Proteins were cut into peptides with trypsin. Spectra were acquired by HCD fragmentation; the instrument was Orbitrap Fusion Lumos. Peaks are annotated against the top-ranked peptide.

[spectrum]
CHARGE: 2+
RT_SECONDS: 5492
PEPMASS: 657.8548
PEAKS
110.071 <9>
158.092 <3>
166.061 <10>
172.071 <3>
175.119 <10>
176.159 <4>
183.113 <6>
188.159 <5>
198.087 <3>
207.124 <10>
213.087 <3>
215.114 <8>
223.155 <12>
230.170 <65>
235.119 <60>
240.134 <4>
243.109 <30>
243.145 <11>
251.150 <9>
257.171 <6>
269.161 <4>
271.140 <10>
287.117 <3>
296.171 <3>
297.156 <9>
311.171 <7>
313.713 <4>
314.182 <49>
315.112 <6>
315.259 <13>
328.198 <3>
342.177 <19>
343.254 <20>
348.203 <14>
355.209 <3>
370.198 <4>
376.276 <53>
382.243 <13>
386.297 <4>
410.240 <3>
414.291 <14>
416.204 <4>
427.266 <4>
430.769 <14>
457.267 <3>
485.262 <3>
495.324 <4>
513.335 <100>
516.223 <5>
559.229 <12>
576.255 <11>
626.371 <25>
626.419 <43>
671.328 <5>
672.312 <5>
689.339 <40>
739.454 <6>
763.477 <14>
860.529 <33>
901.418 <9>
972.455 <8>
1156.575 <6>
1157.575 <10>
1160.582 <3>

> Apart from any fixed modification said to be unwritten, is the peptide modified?
Yes. To report: a TMT 6/10/11-plex tag on the N-terminus and carbamidomethylation on C8.

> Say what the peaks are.
175.119 = y1; 576.255 = y5; 689.339 = y6; 901.418 = y8; 972.455 = y9; 343.254 = b1; 414.291 = b2; 626.371 = b4; 739.454 = b5; 158.092 = y1-NH3; 559.229 = y5-NH3; 671.328 = y6-H2O; 672.312 = y6-NH3; 315.259 = a1; 386.297 = a2; 315.112 = int(PGC(+57.02)); 230.170 = cleaved tag

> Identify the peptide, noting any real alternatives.
(+229.16)-LAPDLPGC(+57.02)SR
Est. probability: 0.99

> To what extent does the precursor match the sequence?
The mass error is -1.1 ppm, as the calculated m/z is 657.8555.

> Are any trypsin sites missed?
Count: 0.

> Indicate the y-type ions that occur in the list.
y1, y5, y6, y8 and y9.

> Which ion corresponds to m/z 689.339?
The signal at m/z 689.339 corresponds to y6, namely the last 6 residues (LPGCSR), charge 1+.